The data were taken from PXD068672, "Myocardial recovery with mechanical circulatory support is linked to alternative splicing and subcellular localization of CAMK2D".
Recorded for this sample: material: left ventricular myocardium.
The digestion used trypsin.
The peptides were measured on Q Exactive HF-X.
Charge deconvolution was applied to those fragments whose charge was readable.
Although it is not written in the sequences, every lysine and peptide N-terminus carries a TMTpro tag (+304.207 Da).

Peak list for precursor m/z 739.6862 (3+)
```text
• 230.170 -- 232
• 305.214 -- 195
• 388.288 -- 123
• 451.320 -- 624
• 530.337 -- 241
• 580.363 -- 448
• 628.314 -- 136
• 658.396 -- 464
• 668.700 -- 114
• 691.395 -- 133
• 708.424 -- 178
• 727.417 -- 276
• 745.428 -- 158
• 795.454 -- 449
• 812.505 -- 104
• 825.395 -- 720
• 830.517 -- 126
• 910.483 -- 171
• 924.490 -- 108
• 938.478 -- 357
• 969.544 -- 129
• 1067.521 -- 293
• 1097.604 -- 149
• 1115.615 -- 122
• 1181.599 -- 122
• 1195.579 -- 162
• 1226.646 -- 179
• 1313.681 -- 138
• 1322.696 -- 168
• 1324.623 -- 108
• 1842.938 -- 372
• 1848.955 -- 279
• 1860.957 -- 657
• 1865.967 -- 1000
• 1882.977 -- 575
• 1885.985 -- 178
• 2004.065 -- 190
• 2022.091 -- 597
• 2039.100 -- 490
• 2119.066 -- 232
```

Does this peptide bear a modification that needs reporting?
Yes. On the peptide: phosphorylation on S2 and phosphorylation on S4.

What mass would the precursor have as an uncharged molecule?
First m/z − 1.00728, then × 3: 2216.037 Da.

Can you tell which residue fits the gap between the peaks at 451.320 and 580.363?
Taking the difference yields 129.043, in agreement with glutamate (E), residue mass 129.043.

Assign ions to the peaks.
tag ion: 305.214
y_1: 451.320
b_2-H3PO4: 530.337
y_2: 580.363
b_2: 628.314
b_3-H3PO4: 658.396
y_3-NH3: 691.395
y_3: 708.424
y_4: 795.454
b_4-H3PO4: 825.395
y_5: 924.490
b_5-H3PO4: 938.478
b_6-H3PO4: 1067.521
y_7: 1181.599
b_7-H3PO4: 1195.579
b_8-H3PO4: 1324.623

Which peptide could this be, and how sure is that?
RS[Phospho]QS[Phospho]IEQESQEK 0.99